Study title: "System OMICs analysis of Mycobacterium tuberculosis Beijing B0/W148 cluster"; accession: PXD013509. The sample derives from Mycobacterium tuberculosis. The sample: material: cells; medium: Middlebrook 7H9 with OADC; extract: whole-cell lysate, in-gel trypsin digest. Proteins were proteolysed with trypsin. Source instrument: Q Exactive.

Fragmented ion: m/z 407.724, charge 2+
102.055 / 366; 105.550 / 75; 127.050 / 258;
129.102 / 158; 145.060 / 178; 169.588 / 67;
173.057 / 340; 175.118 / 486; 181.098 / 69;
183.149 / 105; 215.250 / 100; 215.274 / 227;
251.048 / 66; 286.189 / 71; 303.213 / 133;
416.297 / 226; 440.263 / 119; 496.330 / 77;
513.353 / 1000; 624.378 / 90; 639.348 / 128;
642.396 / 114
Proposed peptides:
* GDEPLKR (very high, 99%)
Formula: C34H59N11O12
Calculated mass: 813.4345 Da
Matched intensity: 69%
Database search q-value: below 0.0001
Species: Mycobacterium tuberculosis
Measured neutral mass: 813.433 Da
Stretches of unproven order: G1-D2
Peak labels: y1 175.118; y2 303.213; y3 416.297; y4 513.353; y5 642.396; b2 173.057; y2-NH3 286.189; y4-NH3 496.330; y5-H2O 624.378; a2 145.060; Imm-E 102.055